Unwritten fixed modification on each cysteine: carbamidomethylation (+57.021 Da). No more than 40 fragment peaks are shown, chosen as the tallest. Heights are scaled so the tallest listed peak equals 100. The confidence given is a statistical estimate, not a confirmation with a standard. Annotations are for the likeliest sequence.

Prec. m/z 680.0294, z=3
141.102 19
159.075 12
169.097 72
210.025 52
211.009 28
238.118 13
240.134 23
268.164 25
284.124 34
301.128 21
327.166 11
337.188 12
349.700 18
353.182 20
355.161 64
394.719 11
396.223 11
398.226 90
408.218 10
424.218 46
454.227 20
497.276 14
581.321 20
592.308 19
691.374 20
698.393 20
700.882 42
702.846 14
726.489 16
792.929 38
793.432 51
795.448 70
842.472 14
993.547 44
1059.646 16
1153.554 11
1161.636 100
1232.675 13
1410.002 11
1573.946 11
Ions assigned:
mz,ion
698.393,y7
349.700,y7^2
795.448,y8 +P
398.226,y8^2
993.547,y10 +PT
497.276,y10^2
1161.636,y12 +PA
581.321,y12^2
1232.675,y13 +A
700.882,y15^2 +PA
792.929,y17^2 +PS
842.472,y18^2 +V
284.124,b3 +DAP
355.161,b4 +A
454.227,b5 +V
159.075,a2
327.166,a4
141.102,internal AP-28
169.097,internal AP
240.134,internal APA
268.164,internal PAV
337.188,internal PAAP
353.182,internal PSPA
424.218,internal PSPAA
793.432,y17^2+i
Rank 1: DAPAVPSPAAPAPTPPPSGGKR
Certainty: 90%
Other contenders: -
Calculated mass: 2037.0643 Da
Error: +1.0 ppm
Intensity explained: 77%
Cleavages seen: 9 of 21
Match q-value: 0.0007
Neutral mass: 2037.066 Da
Termini: one end was not made by the enzyme

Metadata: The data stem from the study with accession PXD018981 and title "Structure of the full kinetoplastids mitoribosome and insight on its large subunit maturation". Species in the dataset: Leishmania tarentolae and Trypanosoma cruzi cruzi. The proteins were cleaved with trypsin. The measurements were made on Q Exactive.